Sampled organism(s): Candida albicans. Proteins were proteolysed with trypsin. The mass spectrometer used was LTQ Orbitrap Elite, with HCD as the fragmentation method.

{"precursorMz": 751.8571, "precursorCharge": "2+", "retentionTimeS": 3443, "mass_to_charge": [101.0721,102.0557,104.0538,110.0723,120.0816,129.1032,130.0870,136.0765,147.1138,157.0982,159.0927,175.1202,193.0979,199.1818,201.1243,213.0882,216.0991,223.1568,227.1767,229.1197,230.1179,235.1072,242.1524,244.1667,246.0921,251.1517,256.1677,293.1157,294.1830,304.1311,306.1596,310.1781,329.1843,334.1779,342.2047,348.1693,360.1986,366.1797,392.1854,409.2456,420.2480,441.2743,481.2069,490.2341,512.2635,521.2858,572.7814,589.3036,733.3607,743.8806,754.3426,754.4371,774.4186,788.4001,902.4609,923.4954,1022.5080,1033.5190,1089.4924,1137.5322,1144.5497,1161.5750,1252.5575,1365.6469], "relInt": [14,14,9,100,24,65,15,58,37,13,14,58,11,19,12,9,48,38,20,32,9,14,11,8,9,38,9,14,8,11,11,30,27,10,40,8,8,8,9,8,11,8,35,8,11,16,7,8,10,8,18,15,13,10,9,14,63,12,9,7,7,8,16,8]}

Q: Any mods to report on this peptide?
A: None to report.

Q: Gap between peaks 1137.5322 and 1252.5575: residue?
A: A residue mass of 115.0269, that of aspartate (D), matches the observed gap of 115.0253.

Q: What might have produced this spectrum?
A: HLDDPHNQEIER
P(correct): 99%

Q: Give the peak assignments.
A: {"imm(Q)": 101.0721, "imm(E)": 102.0557, "imm(H)": 110.0723, "y1": 175.1202, "a2": 223.1568, "b2": 251.1517, "b3-18": 348.1693, "b3": 366.1797, "b4": 481.2069, "y6": 788.4001, "y8": 1022.5080, "y9": 1137.5322, "y10": 1252.5575, "y11": 1365.6469}